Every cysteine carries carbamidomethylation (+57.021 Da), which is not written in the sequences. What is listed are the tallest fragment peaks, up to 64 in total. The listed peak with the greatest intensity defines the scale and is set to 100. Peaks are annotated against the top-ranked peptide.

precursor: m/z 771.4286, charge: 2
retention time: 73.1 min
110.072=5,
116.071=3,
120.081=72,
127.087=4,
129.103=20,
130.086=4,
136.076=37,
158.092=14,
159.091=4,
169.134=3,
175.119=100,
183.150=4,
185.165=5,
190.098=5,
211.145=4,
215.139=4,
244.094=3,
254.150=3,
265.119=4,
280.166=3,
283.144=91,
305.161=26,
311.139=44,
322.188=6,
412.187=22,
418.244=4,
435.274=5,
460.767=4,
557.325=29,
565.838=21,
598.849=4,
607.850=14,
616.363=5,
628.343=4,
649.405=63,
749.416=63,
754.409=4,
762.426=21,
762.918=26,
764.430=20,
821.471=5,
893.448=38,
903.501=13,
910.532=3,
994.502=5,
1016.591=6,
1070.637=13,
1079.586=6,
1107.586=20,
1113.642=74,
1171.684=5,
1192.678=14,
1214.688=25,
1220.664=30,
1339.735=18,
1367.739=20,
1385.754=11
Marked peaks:
175.12  y1
322.19  y2
435.27  y3
649.41  y5
764.43  y6
460.77  y7^2+
565.84  y9^2+
616.36  y10^2+
311.14  b2
412.19  b3
893.45  b7
994.50  b8
1107.59  b9
1220.66  b10
1367.74  b11
158.09  y1-NH3
305.16  y2-NH3
418.24  y3-NH3
903.50  y7-NH3
1016.59  y8-NH3
1113.64  y9-NH3
557.33  y9-NH3^2+
1214.69  y10-NH3
607.85  y10-NH3^2+
283.14  a2
1079.59  a9
1192.68  a10
1339.74  a11
762.43  parent-H2O^2+
762.92  parent-NH3^2+
183.15  int. PL-CO
211.15  int. PL
215.14  int. TL
265.12  int. YT
120.08  immonium F
136.08  immonium Y
Proposed sequence: FYTPLRDTLLFR (secure, 99%)
PTMs: none | Precursor error: +1.6 ppm | Matched intensity: 84% | Bonds covered: 9 of 11 | Source protein: Uncharacterized protein (DPMN_186528, A0A9D4DNF8) | Residues: 502-513

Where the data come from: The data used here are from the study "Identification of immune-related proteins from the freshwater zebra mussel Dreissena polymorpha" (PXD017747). Source species: Dreissena polymorpha. The protease here was trypsin. Instrument for these spectra: Q Exactive HF.